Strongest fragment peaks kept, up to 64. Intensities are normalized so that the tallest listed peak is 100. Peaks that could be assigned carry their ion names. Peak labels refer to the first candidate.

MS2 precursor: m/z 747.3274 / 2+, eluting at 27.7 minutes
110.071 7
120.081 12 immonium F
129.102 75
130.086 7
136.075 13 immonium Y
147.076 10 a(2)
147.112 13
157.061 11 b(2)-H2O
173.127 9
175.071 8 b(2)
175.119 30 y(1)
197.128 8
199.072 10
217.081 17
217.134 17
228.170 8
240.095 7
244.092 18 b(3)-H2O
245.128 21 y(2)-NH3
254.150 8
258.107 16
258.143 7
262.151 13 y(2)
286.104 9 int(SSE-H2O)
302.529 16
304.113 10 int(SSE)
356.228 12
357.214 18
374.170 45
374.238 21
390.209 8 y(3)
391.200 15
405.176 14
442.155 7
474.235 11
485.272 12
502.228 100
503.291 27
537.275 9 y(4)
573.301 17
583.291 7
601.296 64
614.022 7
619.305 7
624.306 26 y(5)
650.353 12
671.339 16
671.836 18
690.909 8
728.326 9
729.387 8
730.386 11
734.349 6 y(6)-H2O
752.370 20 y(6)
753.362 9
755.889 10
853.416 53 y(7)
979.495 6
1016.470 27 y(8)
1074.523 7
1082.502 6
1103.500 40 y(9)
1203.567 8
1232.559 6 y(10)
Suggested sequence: SSSESYTQSFQSR
Probability: 0.99
Could also be: nothing close
Mods: none
Formula: C61H92N18O26
Explained intensity: 32%
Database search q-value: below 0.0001
Protein: Phosphatidylinositol 4-kinase type 2-alpha (Pi4k2a, Q99M64)
Position in protein: 459-471
Residues the ladder does not order: none

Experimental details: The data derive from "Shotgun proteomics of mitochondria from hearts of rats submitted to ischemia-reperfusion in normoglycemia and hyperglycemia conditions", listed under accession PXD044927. The sample material stems from Rattus norvegicus. The sample: material: cardiac mitochondria; treatment: ex vivo ischemia-reperfusion; medium: hyperglycemic Krebs-Henseleit buffer. Digest: trypsin. Which instrument? Q Exactive HF.